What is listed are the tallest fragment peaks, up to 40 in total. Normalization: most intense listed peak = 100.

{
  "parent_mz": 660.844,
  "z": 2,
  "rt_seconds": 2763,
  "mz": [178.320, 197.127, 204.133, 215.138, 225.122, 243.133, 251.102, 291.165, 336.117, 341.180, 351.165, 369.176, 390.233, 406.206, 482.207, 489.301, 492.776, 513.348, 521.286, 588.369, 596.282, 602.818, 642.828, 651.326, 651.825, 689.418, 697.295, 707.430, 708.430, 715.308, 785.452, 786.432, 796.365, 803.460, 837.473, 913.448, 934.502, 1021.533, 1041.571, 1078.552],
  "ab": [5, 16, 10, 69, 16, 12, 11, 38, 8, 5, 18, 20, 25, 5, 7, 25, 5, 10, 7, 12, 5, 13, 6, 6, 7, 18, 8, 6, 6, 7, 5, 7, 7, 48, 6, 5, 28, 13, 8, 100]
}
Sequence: EIGSMNTVVVSGK [99%]
Calculated mass: 1319.6755 Da
Explained intensity: 73%
Cleavages seen: 10 of 12
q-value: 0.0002
What each peak is: 204.133 = y2; 291.165 = y3; 390.233 = y4; 489.301 = y5; 588.369 = y6; 689.418 = y7; 803.460 = y8; 934.502 = y9; 1021.533 = y10; 1078.552 = y11; 243.133 = b2; 785.452 = y8-H2O; 786.432 = y8-NH3; 225.122 = b2-H2O; 369.176 = b4-H2O; 715.308 = b7-H2O; 913.448 = b9-H2O; 215.138 = a2

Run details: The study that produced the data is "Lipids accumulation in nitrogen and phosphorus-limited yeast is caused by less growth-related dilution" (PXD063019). Species listed for the study: Yarrowia lipolytica and Rhodotorula toruloides. The sample: strain: IFO0880; material: cells; method: label-free data-dependent acquisition, Orbitrap Fusion Lumos. Proteins were subjected to digestion with trypsin. The method of fragmentation was HCD.